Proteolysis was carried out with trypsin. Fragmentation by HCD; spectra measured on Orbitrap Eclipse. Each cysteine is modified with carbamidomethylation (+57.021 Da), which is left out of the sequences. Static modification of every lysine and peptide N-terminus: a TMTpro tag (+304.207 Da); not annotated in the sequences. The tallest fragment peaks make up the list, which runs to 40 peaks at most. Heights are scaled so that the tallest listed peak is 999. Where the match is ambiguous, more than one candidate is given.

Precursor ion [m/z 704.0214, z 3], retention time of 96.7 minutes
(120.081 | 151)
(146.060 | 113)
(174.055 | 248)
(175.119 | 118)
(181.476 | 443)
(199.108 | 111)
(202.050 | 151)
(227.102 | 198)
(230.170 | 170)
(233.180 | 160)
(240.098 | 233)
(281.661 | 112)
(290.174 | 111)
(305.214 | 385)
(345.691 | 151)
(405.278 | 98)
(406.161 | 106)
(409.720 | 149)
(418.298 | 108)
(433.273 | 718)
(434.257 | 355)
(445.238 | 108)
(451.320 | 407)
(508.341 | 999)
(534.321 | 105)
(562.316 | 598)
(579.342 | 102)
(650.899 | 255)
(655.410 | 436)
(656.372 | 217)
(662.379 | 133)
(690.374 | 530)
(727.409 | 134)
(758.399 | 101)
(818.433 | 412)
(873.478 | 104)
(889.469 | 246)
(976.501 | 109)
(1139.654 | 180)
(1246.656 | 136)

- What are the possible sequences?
  QEQQASCTW[Dioxidation]FGK
Est. probability: 0.90

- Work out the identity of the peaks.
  [(451.320, "y1"), (508.341, "y2"), (655.410, "y3"), (873.478, "y4"), (433.273, "b1"), (562.316, "b2"), (690.374, "b3"), (818.433, "b4"), (889.469, "b5"), (976.501, "b6"), (405.278, "a1"), (534.321, "a2"), (662.379, "a3"), (120.081, "imm. F"), (305.214, "tag ion")]

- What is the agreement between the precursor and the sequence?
  The theoretical value, m/z 704.0222, yields a relative error of -1.1 ppm.

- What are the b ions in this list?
  b1, b2, b3, b4, b5 and b6.